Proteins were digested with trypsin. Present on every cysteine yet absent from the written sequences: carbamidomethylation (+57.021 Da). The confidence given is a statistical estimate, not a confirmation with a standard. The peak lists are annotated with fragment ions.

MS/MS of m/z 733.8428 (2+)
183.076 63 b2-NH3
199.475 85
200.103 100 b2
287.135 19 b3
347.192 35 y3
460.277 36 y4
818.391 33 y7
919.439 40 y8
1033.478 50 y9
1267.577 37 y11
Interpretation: AQSFNTNEDIAEK [confident]
Modified residues: none
Formula: C61H95N17O25
Error: +1.7 ppm
Bonds covered: 7 of 12
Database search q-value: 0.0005
Specificity: one end was not made by the enzyme